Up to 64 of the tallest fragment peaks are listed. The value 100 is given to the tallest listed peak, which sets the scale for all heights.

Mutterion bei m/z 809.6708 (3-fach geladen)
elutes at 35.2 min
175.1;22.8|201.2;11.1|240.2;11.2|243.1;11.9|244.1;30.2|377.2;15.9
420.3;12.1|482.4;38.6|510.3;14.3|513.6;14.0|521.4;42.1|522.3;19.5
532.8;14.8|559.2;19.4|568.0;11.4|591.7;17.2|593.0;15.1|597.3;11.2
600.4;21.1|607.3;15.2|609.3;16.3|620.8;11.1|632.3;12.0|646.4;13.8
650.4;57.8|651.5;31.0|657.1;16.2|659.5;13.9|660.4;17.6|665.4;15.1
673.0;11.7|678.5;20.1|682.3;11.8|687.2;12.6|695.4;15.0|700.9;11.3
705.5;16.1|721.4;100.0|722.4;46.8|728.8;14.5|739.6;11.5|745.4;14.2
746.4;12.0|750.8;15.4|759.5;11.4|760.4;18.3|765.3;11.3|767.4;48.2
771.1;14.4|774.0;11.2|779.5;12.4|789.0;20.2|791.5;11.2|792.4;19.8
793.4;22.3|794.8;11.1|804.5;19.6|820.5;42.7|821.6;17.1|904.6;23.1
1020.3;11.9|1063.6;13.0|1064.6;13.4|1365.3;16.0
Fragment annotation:
y1 +R 175.1
y4 +SGT 420.3
y5 +T 521.4
y6 +E 650.4
y7 +A 721.4
y8 +V 820.5
y11 +GGE 1063.6
b3 +AN(deam)G 244.1
b7 660.4
b16++ 804.5
b12-H2O++ 609.3
y6-H2O or a7 632.3
y5 M+1 522.3
y6 M+1 651.5
y7 M+1 722.4
y8 M+1 821.6
Sequence: AN(deam)GEASEEEESTEGGEVAETSGTR
Assignment confidence: medium
Observed mass: 2425.991 Da

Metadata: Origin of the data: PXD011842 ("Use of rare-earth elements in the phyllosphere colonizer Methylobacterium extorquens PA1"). The analysed material came from Methylorubrum extorquens PA1. Recorded for this sample: strain: PA1; material: bacterial cells. Enzyme: trypsin. Fragmentation by HCD; spectra measured on Orbitrap Fusion. Fragments were measured at unit resolution, so match them within 0.5 m/z.